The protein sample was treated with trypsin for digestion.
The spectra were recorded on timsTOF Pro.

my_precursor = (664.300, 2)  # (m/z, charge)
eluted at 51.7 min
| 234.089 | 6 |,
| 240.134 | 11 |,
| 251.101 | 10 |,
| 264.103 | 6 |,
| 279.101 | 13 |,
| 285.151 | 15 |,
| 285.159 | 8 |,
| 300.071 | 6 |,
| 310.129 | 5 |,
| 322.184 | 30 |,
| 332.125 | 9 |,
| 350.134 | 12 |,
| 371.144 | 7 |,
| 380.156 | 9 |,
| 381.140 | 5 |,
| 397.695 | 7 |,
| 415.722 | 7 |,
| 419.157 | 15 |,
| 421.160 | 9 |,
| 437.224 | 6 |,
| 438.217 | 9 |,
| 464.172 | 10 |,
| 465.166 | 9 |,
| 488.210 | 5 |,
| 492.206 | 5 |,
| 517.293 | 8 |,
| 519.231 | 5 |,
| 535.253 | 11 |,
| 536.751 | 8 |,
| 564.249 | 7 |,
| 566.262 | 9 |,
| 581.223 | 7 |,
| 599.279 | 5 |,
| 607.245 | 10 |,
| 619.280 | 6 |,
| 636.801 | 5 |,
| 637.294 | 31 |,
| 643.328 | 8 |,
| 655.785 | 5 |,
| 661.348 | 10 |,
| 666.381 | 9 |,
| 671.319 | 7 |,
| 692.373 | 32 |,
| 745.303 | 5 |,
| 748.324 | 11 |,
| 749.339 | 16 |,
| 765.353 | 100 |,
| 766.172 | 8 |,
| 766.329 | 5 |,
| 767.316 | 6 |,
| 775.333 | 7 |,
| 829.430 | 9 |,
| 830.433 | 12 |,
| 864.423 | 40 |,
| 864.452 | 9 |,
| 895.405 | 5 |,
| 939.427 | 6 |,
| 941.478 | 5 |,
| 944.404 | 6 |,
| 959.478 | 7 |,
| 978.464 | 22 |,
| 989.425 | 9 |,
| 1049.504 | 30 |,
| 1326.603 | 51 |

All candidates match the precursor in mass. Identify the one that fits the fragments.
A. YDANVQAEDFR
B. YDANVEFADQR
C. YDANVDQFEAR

A fits best.

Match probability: 0.99
Annotation:
251.101: a2
279.101: b2
322.184: y2
332.125: b3-H2O
350.134: b3
464.172: b4
566.262: y4
619.280: y5-H2O
637.294: y5
655.785: parent-NH3²⁺
748.324: y6-NH3
765.353: y6
864.423: y7
978.464: y8
1049.504: y9